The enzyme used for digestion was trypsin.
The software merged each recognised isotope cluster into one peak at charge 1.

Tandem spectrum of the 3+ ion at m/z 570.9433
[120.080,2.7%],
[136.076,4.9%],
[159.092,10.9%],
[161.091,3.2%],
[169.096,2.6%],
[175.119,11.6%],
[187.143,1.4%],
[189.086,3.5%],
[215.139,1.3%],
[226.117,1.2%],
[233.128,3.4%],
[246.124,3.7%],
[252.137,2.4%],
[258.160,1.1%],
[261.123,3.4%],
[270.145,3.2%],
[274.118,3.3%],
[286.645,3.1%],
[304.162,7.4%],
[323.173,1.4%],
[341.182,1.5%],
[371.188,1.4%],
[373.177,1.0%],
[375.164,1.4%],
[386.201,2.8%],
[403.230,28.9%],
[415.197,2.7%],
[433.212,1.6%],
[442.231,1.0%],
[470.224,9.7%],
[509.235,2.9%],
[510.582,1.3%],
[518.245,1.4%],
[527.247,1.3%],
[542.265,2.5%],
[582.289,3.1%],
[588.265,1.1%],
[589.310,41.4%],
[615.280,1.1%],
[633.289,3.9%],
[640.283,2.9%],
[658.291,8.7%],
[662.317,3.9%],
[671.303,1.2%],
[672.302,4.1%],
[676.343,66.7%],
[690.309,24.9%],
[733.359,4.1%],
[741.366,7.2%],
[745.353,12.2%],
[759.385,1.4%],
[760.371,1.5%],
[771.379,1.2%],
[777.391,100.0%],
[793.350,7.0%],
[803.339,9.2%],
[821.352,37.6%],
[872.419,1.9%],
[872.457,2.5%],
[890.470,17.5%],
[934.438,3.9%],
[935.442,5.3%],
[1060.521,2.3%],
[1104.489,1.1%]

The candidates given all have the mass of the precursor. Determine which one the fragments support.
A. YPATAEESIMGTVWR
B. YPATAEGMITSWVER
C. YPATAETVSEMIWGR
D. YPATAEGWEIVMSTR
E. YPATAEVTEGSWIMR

(B)

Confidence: very high, 99%
Peak assignments:
136.08: imm Y
159.09: imm W
161.09: TS-CO internal
169.10: PA internal
175.12: y(1)
187.14: IT-CO internal
189.09: TS internal
215.14: IT internal
233.13: a(2)
246.12: SW-CO internal
252.14: PAT-H2O internal
261.12: b(2)
270.15: PAT internal
274.12: SW internal
286.65: y(4)-NH3 2+
304.16: y(2)
341.18: PATA internal
375.16: TSW internal
386.20: y(3)-NH3
403.23: y(3)
415.20: b(4)-H2O
433.21: b(4)
470.22: PATAE internal
527.25: PATAEG internal
589.31: y(4)
615.28: b(6)-H2O
633.29: b(6)
662.32: a(7)
672.30: b(7)-H2O
676.34: y(5)
690.31: b(7)
759.39: y(6)-H2O
777.39: y(6)
793.35: a(8)
803.34: b(8)-H2O
821.35: b(8)
872.46: y(7)-H2O
890.47: y(7)
934.44: b(9)
1060.52: y(9)-H2O